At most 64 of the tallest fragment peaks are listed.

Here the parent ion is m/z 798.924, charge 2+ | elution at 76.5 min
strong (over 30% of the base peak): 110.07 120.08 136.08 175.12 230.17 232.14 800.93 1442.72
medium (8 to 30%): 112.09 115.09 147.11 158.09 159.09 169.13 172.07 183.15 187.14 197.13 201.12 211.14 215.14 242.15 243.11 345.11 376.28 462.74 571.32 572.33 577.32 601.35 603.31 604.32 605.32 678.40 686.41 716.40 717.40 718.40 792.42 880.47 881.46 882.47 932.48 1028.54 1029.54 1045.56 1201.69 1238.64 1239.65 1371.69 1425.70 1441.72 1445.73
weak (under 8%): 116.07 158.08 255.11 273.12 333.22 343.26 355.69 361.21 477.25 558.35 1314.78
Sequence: (+229.16)-MNQLYFPLEGR (confidence 0.99)
PTMs: a TMT 6/10/11-plex tag on the N-terminus; Chemical formula: C70[13C]4H114N17[15N]O19S; Monoisotopic mass: 1595.8333 Da; Matched intensity: 34%; Bond coverage: 6 of 10; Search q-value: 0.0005; Stretches of unproven order: N2-Q3, Y5-F6, P7-E9
Peaks accounted for: y1 (175.12); y2 (232.14); y5 (571.32); b1 (361.21); b3 (603.31); b4 (716.40); y1-NH3 (158.09); a1 (333.22); imm. R-NH3 (112.09); imm. F (120.08); imm. Y (136.08); whole tag (230.17)

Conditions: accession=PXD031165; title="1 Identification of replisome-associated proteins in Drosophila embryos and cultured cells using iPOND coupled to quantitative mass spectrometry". The biological material was derived from Drosophila melanogaster. Recorded for this sample: extract: iPOND streptavidin pull-down of EdU-labelled nascent chromatin; multiplexed conditions: EdU pulse and thymidine chase replicates. The proteins were cleaved with trypsin. Note that fragmentation was by HCD.